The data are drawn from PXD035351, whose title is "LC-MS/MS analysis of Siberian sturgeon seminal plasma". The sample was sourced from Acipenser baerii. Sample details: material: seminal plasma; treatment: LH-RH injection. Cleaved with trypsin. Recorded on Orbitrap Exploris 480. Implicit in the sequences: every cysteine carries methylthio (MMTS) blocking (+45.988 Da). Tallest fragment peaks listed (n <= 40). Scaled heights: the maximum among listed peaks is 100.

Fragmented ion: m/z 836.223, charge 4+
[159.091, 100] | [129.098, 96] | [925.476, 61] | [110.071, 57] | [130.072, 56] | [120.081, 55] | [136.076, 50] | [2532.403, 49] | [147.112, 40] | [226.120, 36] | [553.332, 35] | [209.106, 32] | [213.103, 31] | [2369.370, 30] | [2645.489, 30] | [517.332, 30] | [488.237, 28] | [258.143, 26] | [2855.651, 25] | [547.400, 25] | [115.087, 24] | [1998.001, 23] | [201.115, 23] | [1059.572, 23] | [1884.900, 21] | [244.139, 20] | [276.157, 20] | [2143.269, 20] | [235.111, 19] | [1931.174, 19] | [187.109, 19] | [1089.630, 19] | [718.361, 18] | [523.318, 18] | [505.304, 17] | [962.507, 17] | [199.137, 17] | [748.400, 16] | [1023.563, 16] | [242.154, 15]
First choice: TNRPDIIDPAILRPGRLDQLIYIPLPDEK
Certainty: toss-up
Also possible: none close
Measured neutral mass: 3340.863 Da
Peak assignments: 925.476: b8+; 136.076: Y immonium; 2532.403: y22+; 147.112: y1+; 2645.489: y23+; 488.237: y4+; 258.143: y2-H2O+; 2855.651: y25-H2O+; 276.157: y2+